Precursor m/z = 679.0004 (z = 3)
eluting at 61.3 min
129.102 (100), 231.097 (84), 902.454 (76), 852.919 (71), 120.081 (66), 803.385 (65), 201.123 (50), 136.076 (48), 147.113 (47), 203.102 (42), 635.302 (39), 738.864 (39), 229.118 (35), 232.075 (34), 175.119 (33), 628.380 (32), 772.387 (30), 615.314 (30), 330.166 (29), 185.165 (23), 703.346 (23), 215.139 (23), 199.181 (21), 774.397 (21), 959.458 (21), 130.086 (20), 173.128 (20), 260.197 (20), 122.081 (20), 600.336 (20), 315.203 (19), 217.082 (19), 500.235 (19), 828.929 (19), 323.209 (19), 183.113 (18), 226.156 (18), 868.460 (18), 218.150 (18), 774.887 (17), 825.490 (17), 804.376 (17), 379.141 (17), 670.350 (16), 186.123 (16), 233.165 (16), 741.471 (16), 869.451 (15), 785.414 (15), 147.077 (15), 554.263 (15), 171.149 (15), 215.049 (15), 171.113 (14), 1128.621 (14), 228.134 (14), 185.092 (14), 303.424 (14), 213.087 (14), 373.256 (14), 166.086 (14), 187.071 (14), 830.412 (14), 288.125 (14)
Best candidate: AC(+57.02)FLSESTENAPKPQDLK
Confidence: very likely, 90%
Formula: C87H139N23O31S; Theoretical neutral mass: 2033.9728 Da; Intensity explained: 30%; Precursor neutral mass: 2033.979 Da
Ions assigned:
129.102 (100) (y1-H2O), 231.097 (84) (unassigned), 902.454 (76) (y16^2), 852.919 (71) (unassigned), 120.081 (66) (imm. F), 803.385 (65) (unassigned), 201.123 (50) (unassigned), 136.076 (48) (unassigned), 147.113 (47) (y1), 203.102 (42) (unassigned), 635.302 (39) (unassigned), 738.864 (39) (unassigned), 229.118 (35) (unassigned), 232.075 (34) (b2), 175.119 (33) (unassigned), 628.380 (32) (unassigned), 772.387 (30) (y14^2), 615.314 (30) (unassigned), 330.166 (29) (int(LSE)), 185.165 (23) (unassigned), 703.346 (23) (unassigned), 215.139 (23) (unassigned), 199.181 (21) (unassigned), 774.397 (21) (unassigned), 959.458 (21) (unassigned), 130.086 (20) (y1-NH3), 173.128 (20) (unassigned), 260.197 (20) (y2), 122.081 (20) (unassigned), 600.336 (20) (y5), 315.203 (19) (unassigned), 217.082 (19) (unassigned), 500.235 (19) (unassigned), 828.929 (19) (y15^2), 323.209 (19) (int(PKP)), 183.113 (18) (unassigned), 226.156 (18) (unassigned), 868.460 (18) (unassigned), 218.150 (18) (unassigned), 774.887 (17) (unassigned), 825.490 (17) (y7), 804.376 (17) (unassigned), 379.141 (17) (b3), 670.350 (16) (unassigned), 186.123 (16) (unassigned), 233.165 (16) (unassigned), 741.471 (16) (unassigned), 869.451 (15) (unassigned), 785.414 (15) (unassigned), 147.077 (15) (unassigned), 554.263 (15) (unassigned), 171.149 (15) (unassigned), 215.049 (15) (unassigned), 171.113 (14) (unassigned), 1128.621 (14) (unassigned), 228.134 (14) (unassigned), 185.092 (14) (unassigned), 303.424 (14) (unassigned), 213.087 (14) (unassigned), 373.256 (14) (unassigned), 166.086 (14) (unassigned), 187.071 (14) (unassigned), 830.412 (14) (unassigned), 288.125 (14) (unassigned)

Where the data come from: The sample was digested using trypsin. Precursors were fragmented using HCD.